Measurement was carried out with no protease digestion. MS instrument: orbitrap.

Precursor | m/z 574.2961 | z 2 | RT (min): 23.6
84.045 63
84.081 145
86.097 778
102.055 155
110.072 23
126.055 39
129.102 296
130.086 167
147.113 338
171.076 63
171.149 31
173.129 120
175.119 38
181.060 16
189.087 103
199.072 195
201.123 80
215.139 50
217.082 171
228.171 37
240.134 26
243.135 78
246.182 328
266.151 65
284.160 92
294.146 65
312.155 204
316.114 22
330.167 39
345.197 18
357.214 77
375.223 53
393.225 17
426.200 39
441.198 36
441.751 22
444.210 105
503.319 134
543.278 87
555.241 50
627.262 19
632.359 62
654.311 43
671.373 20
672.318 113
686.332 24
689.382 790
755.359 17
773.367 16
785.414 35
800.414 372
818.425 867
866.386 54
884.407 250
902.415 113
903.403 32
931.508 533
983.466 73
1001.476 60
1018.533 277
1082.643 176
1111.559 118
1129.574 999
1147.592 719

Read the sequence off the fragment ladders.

With a charge of 2+, the precursor at m/z 574.2961 amounts to 1146.578 Da as a neutral molecule.

y ladder, starting at 19.018 for water plus a proton, read from the C-terminus:
y1 147.113: +128.095 = K
y2 246.182: +99.069 = V
y3 375.223: +129.041 = E
y4 503.319: +128.096 = K
y5 632.359: +129.040 = E
y6 689.382: +57.023 = G
y7 818.425: +129.043 = E
y8 931.508: +113.083 = L/I
y9 1018.533: +87.025 = S
Last y -> MH+ (whole peptide): 129.05 = E

The b series is read from the N-terminus and starts from a proton (1.007):
b2 217.082: +216.075 = a gap (could be C + L/I, or D + T, or E + S, in either order)
b3 330.167: +113.085 = L/I
b? 773.367: +443.200 = a gap of unknown composition
b? 902.415: +129.048 = E
b? 1001.476: +99.061 = V
What remains between the final b ion and the whole peptide (MH+, less water)? 128.10 = K

The peptide ESIEGEKEVK is the match, with a theoretical mass of 1146.577 Da. These steps cannot tell L from I.

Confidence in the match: firm
Ion assignments: 84.045 [imm(E-H2O)]; 84.081 [imm(K-NH3)]; 86.097 [imm(L/I)]; 102.055 [a1]; 129.102 [y1-H2O]; 130.086 [y1-NH3]; 147.113 [y1]; 173.129 [int(SI-CO)]; 189.087 [a2]; 199.072 [b2-H2O]; 201.123 [int(SI)]; 215.139 [int(IE-CO)]; 217.082 [b2]; 228.171 [y2-H2O]; 243.135 [int(IE)]; 246.182 [y2]; 312.155 [b3-H2O]; 316.114 [int(EGE)]; 330.167 [b3]; 345.197 [y6++]; 357.214 [y3-H2O]; 375.223 [y3]; 441.198 [b4-H2O]; 444.210 [int(EGEK)]; 503.319 [y4]; 627.262 [b6-H2O]; 632.359 [y5]; 671.373 [y6-H2O]; 689.382 [y6]; 755.359 [b7-H2O]; 773.367 [b7]; 800.414 [y7-H2O]; 818.425 [y7]; 884.407 [b8-H2O]; 902.415 [b8]; 931.508 [y8]; 983.466 [b9-H2O]; 1001.476 [b9]; 1018.533 [y9]